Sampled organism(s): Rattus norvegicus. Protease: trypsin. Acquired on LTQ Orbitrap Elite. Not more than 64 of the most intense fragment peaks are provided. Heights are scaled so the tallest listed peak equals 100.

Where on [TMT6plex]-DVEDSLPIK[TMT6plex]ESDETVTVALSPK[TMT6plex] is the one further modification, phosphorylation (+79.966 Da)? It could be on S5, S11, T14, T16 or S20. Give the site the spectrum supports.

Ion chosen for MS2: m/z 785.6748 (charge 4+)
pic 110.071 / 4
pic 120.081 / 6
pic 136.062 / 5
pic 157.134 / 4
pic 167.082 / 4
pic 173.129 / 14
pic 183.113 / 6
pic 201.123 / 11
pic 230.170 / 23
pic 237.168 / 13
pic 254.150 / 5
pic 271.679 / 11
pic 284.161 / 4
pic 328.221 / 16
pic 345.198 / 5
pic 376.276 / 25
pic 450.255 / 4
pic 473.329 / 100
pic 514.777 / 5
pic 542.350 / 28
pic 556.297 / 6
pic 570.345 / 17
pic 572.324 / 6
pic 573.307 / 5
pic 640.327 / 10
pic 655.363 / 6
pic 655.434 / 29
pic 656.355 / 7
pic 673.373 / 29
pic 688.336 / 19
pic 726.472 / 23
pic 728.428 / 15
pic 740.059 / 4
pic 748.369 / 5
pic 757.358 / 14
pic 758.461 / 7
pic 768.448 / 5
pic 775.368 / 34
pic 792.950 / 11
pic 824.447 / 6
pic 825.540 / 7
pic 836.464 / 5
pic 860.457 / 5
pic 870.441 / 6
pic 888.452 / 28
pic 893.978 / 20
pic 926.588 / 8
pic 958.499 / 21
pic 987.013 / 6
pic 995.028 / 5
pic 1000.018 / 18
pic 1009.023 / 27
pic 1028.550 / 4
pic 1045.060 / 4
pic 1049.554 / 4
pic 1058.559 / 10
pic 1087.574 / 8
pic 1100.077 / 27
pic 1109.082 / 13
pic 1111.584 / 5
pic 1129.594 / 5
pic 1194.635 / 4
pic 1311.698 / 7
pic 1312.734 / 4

A modification at S20 accounts for y3 at 640.327, y5 at 824.447 and b16^2+ at 1109.082, whereas one at T16 does not. It is S20, and not T14, that fits b14^2+ at 1009.023, b15^2+ at 1058.559 and b16^2+ at 1109.082. The ions b12^2+ at 893.978, b13^2+ at 958.499 and b14^2+ at 1009.023 fit S20 and not S11. The modification is located at S20, i.e. [TMT6plex]-DVEDSLPIK[TMT6plex]ESDETVTVALS[Phospho]PK[TMT6plex].

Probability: 0.99
Peak labels: [(376.276, "y1"), (473.329, "y2"), (237.168, "y2^2+"), (640.327, "y3"), (824.447, "y5"), (345.198, "b1"), (573.307, "b3"), (688.336, "b4"), (775.368, "b5"), (888.452, "b6"), (728.428, "b9^2+"), (792.950, "b10^2+"), (836.464, "b11^2+"), (893.978, "b12^2+"), (958.499, "b13^2+"), (1009.023, "b14^2+"), (1058.559, "b15^2+"), (1109.082, "b16^2+"), (542.350, "y3-H3PO4"), (271.679, "y3-H3PO4^2+"), (655.434, "y4-H3PO4"), (328.221, "y4-H3PO4^2+"), (726.472, "y5-H3PO4"), (825.540, "y6-H3PO4"), (926.588, "y7-H3PO4"), (757.358, "b5-H2O"), (870.441, "b6-H2O"), (1000.018, "b14-H2O^2+"), (1049.554, "b15-H2O^2+"), (1100.077, "b16-H2O^2+"), (860.457, "a6"), (173.129, "internal SL-CO"), (183.113, "internal SL-H2O"), (201.123, "internal SL"), (230.170, "cleaved tag")]